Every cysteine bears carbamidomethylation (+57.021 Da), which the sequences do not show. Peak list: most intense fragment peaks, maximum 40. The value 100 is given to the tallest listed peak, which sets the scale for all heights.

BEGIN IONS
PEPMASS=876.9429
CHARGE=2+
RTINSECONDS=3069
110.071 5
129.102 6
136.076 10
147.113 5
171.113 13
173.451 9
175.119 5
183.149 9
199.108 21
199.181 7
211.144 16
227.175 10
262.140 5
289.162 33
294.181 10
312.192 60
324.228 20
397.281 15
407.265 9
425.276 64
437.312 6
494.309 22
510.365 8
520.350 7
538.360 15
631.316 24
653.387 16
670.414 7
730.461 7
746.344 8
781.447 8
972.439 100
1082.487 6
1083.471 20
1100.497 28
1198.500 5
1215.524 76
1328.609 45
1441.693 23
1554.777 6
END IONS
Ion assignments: y1 = 175.119; y2 = 289.162; y5 = 631.316; y6 = 746.344; y8 = 972.439; y9 = 1100.497; y10 = 1215.524; y11 = 1328.609; y12 = 1441.693; y13 = 1554.777; b2 = 199.108; b3 = 312.192; b4 = 425.276; b5 = 538.360; b6 = 653.387; b7 = 781.447; y9-H2O = 1082.487; y9-NH3 = 1083.471; y10-NH3 = 1198.500; b3-H2O = 294.181; b4-H2O = 407.265; b5-H2O = 520.350; a2 = 171.113; a4 = 397.281; a5 = 510.365; int(PI-CO) = 183.149; int(IL-CO) = 199.181; int(PI) = 211.144; int(IL) = 227.175; int(PIL) = 324.228; int(PILI) = 437.312
Best candidate: TPILIDQPEDNLDNR
Estimated confidence: 0.99
Elemental formula: C74H121N21O28
Error: +1.3 ppm
Intensity explained: 90%
Cleavages seen: 10 of 14
Taxon: Sulfurospirillum multivorans
Precursor neutral mass: 1751.871 Da
Residues the ladder does not order: T1-P2, P8-E9, N11-D13

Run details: Species listed for the study: Sulfurospirillum multivorans and Sulfurospirillum cavolei NBRC 109482. Experimental condition: material: cells; extract: crude extract, short SDS gel cleanup. The protease used was trypsin. The spectra come from Orbitrap Fusion, and fragmentation was by HCD.